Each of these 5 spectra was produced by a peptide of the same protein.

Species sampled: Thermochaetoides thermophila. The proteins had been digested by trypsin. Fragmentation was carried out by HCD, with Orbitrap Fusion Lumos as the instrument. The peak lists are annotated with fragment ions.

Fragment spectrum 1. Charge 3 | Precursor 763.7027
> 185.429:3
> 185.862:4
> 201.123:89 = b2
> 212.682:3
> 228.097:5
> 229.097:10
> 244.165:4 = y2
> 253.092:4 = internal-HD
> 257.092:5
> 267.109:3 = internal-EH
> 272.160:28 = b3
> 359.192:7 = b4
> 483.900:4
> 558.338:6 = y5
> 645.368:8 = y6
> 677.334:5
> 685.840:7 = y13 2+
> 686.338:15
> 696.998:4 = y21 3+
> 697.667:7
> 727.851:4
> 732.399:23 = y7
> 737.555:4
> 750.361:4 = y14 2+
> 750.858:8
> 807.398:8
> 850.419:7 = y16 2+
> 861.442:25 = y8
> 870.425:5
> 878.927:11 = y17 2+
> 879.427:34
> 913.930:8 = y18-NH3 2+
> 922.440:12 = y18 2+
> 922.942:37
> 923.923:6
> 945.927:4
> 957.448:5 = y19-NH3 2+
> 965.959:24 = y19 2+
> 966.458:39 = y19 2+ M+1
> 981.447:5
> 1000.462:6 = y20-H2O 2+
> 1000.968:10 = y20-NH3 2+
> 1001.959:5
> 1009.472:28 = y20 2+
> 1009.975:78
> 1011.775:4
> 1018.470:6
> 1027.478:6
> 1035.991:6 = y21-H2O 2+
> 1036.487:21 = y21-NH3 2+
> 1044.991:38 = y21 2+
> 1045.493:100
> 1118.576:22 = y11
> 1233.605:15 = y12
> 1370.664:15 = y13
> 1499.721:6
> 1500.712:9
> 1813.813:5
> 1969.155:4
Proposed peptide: SLASSSGSIEHDGTVESSASRPK
Assignment confidence: 99%

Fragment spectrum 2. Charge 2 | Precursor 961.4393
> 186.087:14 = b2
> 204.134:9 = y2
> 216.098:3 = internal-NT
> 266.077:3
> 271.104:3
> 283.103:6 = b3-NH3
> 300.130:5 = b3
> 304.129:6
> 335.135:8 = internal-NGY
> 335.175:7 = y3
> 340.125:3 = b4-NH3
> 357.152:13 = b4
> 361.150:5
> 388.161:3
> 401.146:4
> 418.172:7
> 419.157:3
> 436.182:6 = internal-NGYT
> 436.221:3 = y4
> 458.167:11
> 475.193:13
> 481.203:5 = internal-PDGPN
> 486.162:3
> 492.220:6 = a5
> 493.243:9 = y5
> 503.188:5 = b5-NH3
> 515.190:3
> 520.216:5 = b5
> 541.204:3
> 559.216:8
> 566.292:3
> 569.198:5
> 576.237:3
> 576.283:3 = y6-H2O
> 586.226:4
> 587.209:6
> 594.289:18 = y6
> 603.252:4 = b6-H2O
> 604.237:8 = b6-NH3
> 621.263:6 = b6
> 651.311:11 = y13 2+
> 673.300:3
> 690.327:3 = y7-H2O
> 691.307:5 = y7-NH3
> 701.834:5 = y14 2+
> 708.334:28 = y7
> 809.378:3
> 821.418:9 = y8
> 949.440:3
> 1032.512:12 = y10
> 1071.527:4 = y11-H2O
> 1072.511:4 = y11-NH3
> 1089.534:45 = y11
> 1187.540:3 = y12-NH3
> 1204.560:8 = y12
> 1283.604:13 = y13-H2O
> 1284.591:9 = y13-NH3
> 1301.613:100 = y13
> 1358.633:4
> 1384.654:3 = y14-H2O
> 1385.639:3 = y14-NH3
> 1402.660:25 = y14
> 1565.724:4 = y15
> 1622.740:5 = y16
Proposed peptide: NANGYTPDGPNINTGTMGK
Assignment confidence: 99%

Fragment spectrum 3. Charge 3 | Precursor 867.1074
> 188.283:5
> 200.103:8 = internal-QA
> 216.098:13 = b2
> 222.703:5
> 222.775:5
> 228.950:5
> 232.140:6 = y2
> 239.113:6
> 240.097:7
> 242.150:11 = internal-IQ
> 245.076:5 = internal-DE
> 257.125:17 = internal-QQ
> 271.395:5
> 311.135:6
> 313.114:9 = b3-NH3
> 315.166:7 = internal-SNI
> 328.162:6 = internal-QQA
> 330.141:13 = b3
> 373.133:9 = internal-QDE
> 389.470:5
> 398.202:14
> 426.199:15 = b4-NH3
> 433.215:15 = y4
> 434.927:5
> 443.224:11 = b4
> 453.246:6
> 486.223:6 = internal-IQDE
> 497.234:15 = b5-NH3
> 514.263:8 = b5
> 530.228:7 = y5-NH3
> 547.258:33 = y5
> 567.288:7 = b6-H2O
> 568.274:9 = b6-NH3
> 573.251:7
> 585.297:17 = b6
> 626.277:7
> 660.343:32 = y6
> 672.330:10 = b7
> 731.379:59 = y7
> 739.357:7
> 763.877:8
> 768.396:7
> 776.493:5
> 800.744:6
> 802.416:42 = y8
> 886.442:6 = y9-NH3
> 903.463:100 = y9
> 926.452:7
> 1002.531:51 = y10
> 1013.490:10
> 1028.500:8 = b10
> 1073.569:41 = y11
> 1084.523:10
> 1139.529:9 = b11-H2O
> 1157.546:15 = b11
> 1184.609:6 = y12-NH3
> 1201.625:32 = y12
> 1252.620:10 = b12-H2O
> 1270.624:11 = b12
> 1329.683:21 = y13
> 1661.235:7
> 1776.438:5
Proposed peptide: QSNIAASIQDEIQQAVTAALNSNGR
Assignment confidence: 99%

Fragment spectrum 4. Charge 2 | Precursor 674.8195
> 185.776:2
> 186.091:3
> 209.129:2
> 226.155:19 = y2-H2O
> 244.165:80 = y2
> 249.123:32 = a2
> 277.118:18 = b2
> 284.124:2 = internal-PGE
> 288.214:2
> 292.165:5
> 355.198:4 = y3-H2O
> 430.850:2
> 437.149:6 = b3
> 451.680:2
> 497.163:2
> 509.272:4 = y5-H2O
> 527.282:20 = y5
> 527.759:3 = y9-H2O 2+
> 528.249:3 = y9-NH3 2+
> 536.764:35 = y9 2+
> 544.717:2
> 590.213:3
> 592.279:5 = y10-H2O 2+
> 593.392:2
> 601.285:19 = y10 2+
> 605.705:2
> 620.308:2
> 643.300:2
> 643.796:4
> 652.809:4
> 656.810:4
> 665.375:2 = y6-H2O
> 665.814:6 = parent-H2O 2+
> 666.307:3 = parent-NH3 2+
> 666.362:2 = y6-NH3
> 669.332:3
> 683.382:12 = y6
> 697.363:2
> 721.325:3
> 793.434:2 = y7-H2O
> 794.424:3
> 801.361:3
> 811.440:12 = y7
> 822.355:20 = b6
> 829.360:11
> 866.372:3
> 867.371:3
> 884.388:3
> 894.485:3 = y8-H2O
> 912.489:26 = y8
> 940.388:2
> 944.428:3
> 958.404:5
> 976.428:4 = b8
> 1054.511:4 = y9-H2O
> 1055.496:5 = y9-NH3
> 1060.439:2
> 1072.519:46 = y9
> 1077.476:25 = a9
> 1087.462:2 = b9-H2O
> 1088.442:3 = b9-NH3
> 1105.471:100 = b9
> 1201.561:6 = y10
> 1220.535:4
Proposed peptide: FEC[Carbamidomethyl]TQRPGEPK
Assignment confidence: 99%

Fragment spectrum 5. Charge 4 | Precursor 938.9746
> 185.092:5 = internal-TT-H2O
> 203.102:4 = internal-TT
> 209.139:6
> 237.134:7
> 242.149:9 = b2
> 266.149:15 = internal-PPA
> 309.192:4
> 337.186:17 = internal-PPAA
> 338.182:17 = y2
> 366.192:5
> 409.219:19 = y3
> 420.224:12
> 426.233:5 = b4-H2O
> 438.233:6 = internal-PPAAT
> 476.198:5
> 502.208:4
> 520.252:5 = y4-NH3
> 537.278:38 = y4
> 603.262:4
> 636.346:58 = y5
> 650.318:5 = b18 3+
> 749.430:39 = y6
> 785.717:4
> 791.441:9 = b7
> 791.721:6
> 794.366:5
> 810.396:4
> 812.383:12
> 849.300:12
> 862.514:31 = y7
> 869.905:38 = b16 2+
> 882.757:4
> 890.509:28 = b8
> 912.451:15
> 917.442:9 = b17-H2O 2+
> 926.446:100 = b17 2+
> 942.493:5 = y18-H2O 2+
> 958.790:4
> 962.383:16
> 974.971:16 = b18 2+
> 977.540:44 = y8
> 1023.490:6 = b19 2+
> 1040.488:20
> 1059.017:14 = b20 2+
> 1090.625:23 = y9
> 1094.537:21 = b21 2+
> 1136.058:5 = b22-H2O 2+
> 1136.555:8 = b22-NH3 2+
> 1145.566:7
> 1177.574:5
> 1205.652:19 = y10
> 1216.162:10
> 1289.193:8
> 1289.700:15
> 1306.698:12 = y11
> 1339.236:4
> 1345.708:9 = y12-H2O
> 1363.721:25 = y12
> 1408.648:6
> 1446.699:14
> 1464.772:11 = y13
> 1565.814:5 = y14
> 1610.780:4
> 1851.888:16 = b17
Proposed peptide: LQTTPHIVPPHGDDDDLPPAATTGTDLDLLVQAYR
Assignment confidence: 99%

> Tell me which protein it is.
Uncharacterized protein (CTHT_0055120, G0SBX3, Chaetomium thermophilum).

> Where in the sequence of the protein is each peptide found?
FECTQRPGEPK (255-265), SLASSSGSIEHDGTVESSASRPK (654-676), LQTTPHIVPPHGDDDDLPPAATTGTDLDLLVQAYR (717-751), QSNIAASIQDEIQQAVTAALNSNGR (752-776), NANGYTPDGPNINTGTMGK (777-795).

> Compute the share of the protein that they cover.
113 of 1077 residues; coverage 10%.